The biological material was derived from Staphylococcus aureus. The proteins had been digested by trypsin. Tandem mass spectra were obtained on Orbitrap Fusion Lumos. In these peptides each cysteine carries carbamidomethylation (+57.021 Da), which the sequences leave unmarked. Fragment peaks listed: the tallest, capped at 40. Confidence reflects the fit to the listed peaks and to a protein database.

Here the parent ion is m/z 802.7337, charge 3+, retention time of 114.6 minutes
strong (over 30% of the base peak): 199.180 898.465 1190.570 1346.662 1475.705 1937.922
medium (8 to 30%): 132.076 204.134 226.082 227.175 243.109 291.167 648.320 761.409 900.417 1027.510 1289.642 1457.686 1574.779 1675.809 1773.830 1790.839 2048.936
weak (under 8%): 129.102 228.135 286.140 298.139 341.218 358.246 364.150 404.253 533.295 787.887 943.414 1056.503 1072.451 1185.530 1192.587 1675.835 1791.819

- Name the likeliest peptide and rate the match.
  LLNQFDTVEGVYEHLDEISGK
Match probability: 0.99
Other candidates: n/a

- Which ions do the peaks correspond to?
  {"1475.705": "y13+", "1346.662": "y12+", "1190.570": "y10+", "898.465": "y8+", "199.180": "a2+", "1937.922": "y17+", "1457.686": "y13-H2O+", "1027.510": "y9+", "1790.839": "y16+", "291.167": "y3+", "243.109": "internal NQ", "227.175": "b2+", "1675.809": "y15+", "761.409": "y7+", "648.320": "y6+", "1289.642": "y11+", "1773.830": "y16-NH3+", "204.134": "y2+", "1574.779": "y14+", "2048.936": "y18-NH3+", "787.887": "y14++", "341.218": "b3+", "404.253": "y4+", "533.295": "y5+", "364.150": "internal FDT", "129.102": "y1-H2O+", "286.140": "internal VEG", "228.135": "internal LN"}